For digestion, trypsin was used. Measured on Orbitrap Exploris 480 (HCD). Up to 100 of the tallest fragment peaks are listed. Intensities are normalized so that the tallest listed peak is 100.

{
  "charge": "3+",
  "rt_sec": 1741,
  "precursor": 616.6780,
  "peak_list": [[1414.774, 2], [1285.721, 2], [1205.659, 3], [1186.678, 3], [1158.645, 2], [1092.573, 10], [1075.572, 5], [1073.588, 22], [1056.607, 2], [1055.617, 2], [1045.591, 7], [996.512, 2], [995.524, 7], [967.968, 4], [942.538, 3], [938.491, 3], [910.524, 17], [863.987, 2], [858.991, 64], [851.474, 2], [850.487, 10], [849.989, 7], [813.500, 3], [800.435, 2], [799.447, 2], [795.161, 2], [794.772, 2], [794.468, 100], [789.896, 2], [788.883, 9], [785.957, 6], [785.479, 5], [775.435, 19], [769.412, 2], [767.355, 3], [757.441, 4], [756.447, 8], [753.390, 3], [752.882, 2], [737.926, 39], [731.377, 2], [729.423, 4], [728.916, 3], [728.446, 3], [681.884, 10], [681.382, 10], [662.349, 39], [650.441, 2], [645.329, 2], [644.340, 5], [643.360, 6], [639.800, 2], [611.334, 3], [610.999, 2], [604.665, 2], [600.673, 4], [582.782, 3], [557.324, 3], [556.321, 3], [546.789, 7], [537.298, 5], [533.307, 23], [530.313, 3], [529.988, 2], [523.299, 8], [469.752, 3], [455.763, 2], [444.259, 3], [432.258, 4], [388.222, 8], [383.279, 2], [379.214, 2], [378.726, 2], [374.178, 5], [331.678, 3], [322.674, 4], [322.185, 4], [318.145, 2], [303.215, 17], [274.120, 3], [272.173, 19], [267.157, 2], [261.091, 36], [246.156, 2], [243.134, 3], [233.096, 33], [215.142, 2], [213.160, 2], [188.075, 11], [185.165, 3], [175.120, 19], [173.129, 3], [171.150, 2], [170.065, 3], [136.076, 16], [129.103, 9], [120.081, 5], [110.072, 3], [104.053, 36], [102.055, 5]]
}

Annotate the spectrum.
y(1) +R 175.120
y(2) +K 303.215
y(3) +E 432.258
y(4) +T 533.307
y(4)^2 267.157
y(5) +E 662.349
y(5)^2 331.678
y(6) +L 775.435
y(6)^2 388.222
y(7) +Y 938.491
y(7)^2 469.752
y(8) +G 995.524
y(9) +P 1092.573
y(9)^2 546.789
y(10) +L 1205.659
y(11)^2 +R 681.382
y(12)^2 +I 737.926
y(13)^2 +I 794.468
y(14)^2 +E 858.991
b(2) +ME 261.091
b(3) +I 374.178
b(5) +IR 643.360
b(5)^2 322.185
b(6) +L 756.447
b(6)^2 378.726
b(8) +PG 910.524
b(8)^2 455.763
b(9) +Y 1073.588
b(9)^2 537.298
b(10) +L 1186.678
y(5)-H2O 644.340
y(5)-NH3 645.329
y(5)-H2O^2 322.674
y(6)-H2O^2 379.214
y(12)-H2O^2 728.916
y(13)-NH3^2 785.957
y(14)-H2O^2 849.989
a(2) 233.096
a(9) 1045.591
precursor-NH3^3 610.999
internal EI-CO 215.142
internal EI 243.134
internal PGY 318.145
internal IIR 383.279
E immonium 102.055
M immonium 104.053
Y immonium 136.076
precursor-NH3^3 iso1 611.334
y(11)^2 iso1 681.884
y(12)-H2O^2 iso1 729.423
y(14)-H2O^2 iso1 850.487

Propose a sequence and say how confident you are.
MEIIRLPGYLETEKR [confident]